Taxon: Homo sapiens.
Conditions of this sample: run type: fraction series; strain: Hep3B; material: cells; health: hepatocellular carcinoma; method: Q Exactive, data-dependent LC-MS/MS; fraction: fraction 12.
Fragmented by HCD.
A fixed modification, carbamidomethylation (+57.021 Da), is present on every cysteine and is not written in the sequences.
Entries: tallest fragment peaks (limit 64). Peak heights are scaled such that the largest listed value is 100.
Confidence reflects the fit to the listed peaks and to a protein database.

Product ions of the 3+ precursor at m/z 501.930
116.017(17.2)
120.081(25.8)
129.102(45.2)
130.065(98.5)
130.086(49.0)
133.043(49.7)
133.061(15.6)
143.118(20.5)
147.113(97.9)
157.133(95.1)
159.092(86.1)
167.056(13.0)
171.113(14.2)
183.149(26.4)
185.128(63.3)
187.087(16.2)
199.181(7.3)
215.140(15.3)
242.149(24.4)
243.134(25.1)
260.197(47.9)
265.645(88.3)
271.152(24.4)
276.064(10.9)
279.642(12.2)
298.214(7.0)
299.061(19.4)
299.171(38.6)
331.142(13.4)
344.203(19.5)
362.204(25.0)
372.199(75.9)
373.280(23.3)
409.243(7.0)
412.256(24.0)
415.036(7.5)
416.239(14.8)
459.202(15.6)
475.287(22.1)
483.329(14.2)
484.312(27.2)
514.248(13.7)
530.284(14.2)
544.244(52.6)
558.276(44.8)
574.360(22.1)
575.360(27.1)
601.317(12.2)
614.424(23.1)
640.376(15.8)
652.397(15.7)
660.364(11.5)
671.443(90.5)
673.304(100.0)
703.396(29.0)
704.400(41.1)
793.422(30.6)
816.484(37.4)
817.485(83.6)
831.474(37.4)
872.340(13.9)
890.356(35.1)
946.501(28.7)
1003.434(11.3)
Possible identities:
  RNTWDCGLQILK - 0.99
Mods: only the fixed ones
Elemental formula: C65H106N20O19S
Neutral mass: 1502.768 Da
Order taken from the database: R1-N2
Fragment matches:
- 129.102: y1-H2O+
- 130.086: y1-NH3+
- 133.043: immonium C(cam)
- 143.118: internal-GL-CO
- 147.113: y1+
- 159.092: immonium W
- 171.113: internal-GL
- 242.149: internal-LQ
- 260.197: y2+
- 271.152: b2+
- 276.064: internal-DC
- 279.642: b4++
- 299.171: internal-GLQ
- 331.142: internal-CGL
- 344.203: a3+
- 372.199: b3+
- 373.280: y3+
- 412.256: internal-GLQI
- 416.239: y7++
- 459.202: internal-CGLQ
- 483.329: y4-H2O+
- 484.312: y4-NH3+
- 530.284: a4+
- 558.276: b4+
- 614.424: y5+
- 671.443: y6+
- 673.304: b5+
- 831.474: y7+
- 872.340: b7-H2O+
- 890.356: b7+
- 946.501: y8+
- 1003.434: b8+